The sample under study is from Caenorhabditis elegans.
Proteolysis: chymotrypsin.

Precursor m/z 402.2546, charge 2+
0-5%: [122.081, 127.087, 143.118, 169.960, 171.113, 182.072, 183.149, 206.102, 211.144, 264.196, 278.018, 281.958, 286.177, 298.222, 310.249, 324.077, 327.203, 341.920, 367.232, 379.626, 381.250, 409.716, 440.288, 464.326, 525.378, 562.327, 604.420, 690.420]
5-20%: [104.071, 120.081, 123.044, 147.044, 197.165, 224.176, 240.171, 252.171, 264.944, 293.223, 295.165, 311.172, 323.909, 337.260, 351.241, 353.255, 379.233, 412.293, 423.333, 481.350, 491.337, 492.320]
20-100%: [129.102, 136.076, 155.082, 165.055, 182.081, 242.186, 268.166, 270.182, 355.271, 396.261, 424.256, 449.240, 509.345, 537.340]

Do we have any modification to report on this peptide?
No, none.

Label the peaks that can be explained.
y1 182.081
y2 295.165
y4 449.240
y5 562.327
y6 690.420
b2 242.186
b3 355.271
b5 509.345
b2-18 224.176
b3-18 337.260
b5-18 491.337
b5-17 492.320
b6-18 604.420
a5 481.350
IPG internal 268.166
IPGL internal 381.250
KIPG internal 396.261
imm Y 136.076

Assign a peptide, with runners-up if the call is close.
IKIPGLY (firm, 99%)

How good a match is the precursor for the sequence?
The theoretical value, m/z 402.2549, yields a relative error of -0.8 ppm.

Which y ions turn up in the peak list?
y1, y2, y4, y5 and y6.

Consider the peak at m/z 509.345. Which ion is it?
m/z 509.345 = b5; the first 5 residues (IKIPG), charge 1+.

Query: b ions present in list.
b2, b3 and b5.